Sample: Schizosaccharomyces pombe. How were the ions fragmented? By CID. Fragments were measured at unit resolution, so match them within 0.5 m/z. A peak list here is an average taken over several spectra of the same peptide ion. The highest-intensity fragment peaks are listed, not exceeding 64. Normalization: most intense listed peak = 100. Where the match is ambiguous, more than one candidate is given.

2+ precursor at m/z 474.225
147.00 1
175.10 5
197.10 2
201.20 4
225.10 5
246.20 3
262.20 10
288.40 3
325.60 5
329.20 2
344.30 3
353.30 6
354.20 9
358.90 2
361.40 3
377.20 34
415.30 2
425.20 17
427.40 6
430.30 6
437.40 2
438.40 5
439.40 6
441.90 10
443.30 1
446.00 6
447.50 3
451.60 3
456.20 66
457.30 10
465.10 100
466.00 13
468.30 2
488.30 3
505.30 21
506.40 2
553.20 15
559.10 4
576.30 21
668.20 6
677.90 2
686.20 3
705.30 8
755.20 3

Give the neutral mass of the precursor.
In daltons, 946.435, from (m/z − 1.00728) × 2.

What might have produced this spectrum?
ELEAQDSR
Match confidence: 0.99
Competing matches: none

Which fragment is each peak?
175.10 is y1, 225.10 is b2-H2O, 262.20 is y2, 353.30 is y6^2+, 354.20 is b3-H2O, 377.20 is y3, 425.20 is b4-H2O, 443.30 is b4, 465.10 is precursor-H2O^2+, 488.30 is y4-NH3, 505.30 is y4, 506.40 is y4 iso1, 553.20 is b5-H2O, 576.30 is y5, 686.20 is b6, 705.30 is y6

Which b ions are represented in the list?
b4 and b6.

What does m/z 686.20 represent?
Assignment for m/z 686.20: b6, i.e. the first 6 residues (ELEAQD), charge 1+.